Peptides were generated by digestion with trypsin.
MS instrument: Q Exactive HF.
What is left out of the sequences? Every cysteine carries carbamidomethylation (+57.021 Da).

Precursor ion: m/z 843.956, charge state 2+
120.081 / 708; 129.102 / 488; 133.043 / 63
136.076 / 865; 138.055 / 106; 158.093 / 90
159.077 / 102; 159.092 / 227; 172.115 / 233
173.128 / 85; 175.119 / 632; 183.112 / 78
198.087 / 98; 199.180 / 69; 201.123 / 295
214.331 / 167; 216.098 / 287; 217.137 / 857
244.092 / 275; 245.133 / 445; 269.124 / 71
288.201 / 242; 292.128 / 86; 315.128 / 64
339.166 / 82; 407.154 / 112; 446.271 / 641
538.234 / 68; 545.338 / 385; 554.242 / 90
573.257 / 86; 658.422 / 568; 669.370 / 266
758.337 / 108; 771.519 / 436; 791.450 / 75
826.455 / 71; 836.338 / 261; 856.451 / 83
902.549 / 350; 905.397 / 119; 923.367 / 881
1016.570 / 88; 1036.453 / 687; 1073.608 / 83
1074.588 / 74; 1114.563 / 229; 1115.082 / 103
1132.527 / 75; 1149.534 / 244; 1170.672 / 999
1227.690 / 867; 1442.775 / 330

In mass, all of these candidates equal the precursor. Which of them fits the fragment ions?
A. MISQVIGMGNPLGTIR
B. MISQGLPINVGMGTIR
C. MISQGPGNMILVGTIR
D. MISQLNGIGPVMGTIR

C, peptide MISQGPGNMILVGTIR. Matched b and y ions: 6 for A, 7 for B, 12 for C and 6 for D.

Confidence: 0.99
Marked peaks: 158.093 is y1-NH3; 159.077 is int(GT); 173.128 is int(IS-CO); 175.119 is y1; 183.112 is int(IS-H2O); 198.087 is int(SQ-H2O); 201.123 is int(IS); 216.098 is int(SQ); 217.137 is a2; 245.133 is b2; 269.124 is int(PGN); 288.201 is y2; 446.271 is y4; 545.338 is y5; 658.422 is y6; 669.370 is y13-H2O²⁺; 771.519 is y7; 902.549 is y8; 1073.608 is y10; 1170.672 is y11; 1227.690 is y12; 1442.775 is y14